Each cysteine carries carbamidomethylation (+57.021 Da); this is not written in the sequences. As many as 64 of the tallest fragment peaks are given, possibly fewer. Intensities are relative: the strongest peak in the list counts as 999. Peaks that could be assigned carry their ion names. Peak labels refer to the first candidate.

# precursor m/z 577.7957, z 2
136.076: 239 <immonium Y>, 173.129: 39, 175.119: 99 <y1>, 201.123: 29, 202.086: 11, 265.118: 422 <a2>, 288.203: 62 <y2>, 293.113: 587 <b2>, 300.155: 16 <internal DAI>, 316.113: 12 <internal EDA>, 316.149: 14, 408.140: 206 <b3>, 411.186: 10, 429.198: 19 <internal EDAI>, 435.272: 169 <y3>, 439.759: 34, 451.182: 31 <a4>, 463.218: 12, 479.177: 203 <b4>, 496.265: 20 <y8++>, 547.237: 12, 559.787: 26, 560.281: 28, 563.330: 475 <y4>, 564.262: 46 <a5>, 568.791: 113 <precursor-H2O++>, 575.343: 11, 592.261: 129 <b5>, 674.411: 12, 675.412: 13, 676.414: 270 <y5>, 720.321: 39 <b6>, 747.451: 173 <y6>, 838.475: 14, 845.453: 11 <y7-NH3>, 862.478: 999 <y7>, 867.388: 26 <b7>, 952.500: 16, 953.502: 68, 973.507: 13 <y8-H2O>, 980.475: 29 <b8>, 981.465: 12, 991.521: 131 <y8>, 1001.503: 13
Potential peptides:
- YEDAIQFIR 0.99
PTMs: none | Elemental formula: C53H79N13O16 | Intensity explained: 92%

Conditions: Sample conditions: run type: standard. Note that fragmentation was by HCD. These are synthetic peptides, not a digest.